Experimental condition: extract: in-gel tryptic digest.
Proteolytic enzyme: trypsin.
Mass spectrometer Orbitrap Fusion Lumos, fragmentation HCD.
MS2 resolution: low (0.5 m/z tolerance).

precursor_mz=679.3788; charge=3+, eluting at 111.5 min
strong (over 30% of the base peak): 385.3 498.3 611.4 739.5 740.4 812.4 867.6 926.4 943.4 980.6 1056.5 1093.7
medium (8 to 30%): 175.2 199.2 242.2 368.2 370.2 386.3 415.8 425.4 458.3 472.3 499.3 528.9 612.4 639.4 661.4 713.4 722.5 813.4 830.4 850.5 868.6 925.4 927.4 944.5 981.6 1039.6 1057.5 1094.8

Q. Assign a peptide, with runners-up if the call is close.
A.
- C[Nethylmaleimide]KEENTIILQQLLPLR, 0.99

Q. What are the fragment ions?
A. 175.2 y1+, 368.2 y3-NH3+, 370.2 y6++, 385.3 y3+, 386.3 y3+ iso1, 415.8 b6++, 458.3 a3+, 472.3 b7++, 498.3 y4+, 499.3 y4+ iso1, 528.9 b8++, 611.4 y5+, 612.4 y5+ iso1, 713.4 b11++, 722.5 y6-NH3+, 739.5 y6+, 740.4 y6+ iso1, 812.4 b6-H2O+, 830.4 b6+, 850.5 y7-NH3+, 867.6 y7+, 868.6 y7+ iso1, 925.4 b7-H2O+, 926.4 b7-NH3+, 927.4 b7-NH3+ iso1, 943.4 b7+, 944.5 b7+ iso1, 980.6 y8+, 981.6 y8+ iso1, 1056.5 b8+, 1057.5 b8+ iso1, 1093.7 y9+, 1094.8 y9+ iso1

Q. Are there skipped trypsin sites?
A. The number of missed sites is 1: after K2.